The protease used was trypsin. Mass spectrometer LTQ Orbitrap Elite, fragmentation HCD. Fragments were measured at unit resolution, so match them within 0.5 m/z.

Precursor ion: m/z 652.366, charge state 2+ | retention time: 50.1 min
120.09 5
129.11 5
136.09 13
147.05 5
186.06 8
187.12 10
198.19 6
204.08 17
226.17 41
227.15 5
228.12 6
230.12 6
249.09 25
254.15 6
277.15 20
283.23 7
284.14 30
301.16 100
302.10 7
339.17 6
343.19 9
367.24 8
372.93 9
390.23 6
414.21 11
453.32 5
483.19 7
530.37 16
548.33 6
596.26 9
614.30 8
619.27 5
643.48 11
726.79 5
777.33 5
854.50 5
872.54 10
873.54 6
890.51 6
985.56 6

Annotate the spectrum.
204.08: y2 +QG
301.16: y3 +P
414.21: y4 +L
277.15: b2 +YL
390.23: b3 +L
548.33: b5 +GT
890.51: b8 +ITQ
186.06: y2-H2O
187.12: y2-NH3
283.23: y3-H2O
284.14: y3-NH3
530.37: b5-H2O
872.54: b8-H2O
985.56: b9-H2O
249.09: a2

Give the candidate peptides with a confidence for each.
#1 YLLGTITQLPQG | 99%

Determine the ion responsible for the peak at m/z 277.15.
What appears at m/z 277.15 is b2, namely the first 2 residues (YL), charge 1+.

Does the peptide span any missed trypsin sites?
None present.